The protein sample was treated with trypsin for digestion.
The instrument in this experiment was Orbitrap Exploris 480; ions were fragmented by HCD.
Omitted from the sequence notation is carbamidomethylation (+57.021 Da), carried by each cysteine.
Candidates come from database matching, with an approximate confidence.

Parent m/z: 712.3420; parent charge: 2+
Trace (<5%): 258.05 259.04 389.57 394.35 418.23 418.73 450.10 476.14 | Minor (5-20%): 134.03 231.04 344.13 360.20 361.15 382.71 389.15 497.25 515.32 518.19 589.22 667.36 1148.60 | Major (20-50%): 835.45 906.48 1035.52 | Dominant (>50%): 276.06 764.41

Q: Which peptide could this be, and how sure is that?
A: CN(+0.98)IEAAPGIHGQR
ID confidence: 0.99

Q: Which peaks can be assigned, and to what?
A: b2-H2O = 258.05, b2-NH3 = 259.04, b2 = 276.06, y3 = 360.20, a3 = 361.15, y7^2 = 382.71, b3 = 389.15, y8^2 = 418.23, y8^2 M+1 = 418.73, y4 = 497.25, b4 = 518.19, b5 = 589.22, y6 = 667.36, y7 = 764.41, y8 = 835.45, y9 = 906.48, y10 = 1035.52, y11 = 1148.60

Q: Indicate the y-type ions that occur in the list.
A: y3, y4, y6, y7, y8, y9, y10 and y11.

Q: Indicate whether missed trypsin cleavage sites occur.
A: Zero missed sites.

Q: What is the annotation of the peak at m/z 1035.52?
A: Identity of m/z 1035.52: y10 - the last 10 residues (EAAPGIHGQR), charge 1+.